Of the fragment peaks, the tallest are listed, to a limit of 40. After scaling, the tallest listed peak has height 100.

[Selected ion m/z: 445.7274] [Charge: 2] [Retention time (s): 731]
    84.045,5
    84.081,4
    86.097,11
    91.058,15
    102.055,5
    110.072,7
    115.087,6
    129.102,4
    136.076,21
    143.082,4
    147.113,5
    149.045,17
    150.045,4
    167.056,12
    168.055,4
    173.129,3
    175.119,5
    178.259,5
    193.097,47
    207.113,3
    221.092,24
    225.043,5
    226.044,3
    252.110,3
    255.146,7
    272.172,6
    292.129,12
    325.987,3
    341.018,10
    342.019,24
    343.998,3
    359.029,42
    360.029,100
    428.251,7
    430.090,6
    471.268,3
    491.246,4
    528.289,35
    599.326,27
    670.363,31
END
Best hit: GYAAGAQPR
Reliability: confident, 99%
Alternatives: -
Mods: none | Calculated mass: 889.4406 Da | Mass error: -0.4 ppm | Matched intensity: 43% | Protein: E3 ubiquitin-protein ligase RBBP6 (RBBP6, Q7Z6E9) | Order not shown by the fragments: G1-Y2, A6-Q7
Peak labels: 175.119 -> y1 | 272.172 -> y2 | 471.268 -> y4 | 528.289 -> y5 | 599.326 -> y6 | 670.363 -> y7 | 221.092 -> b2 | 292.129 -> b3 | 255.146 -> y2-NH3 | 193.097 -> a2 | 115.087 -> int(AA-CO) | 143.082 -> int(AA) | 84.045 -> immonium Q-NH3 | 136.076 -> immonium Y

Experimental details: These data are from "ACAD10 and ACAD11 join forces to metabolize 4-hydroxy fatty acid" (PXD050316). The sample originates from Homo sapiens. The sample: material: cell lysate affinity pull-down; extract: anti-HA pull-down. Protein cleavage by trypsin. The mass spectrometer used was Orbitrap Fusion Lumos, with HCD as the fragmentation method.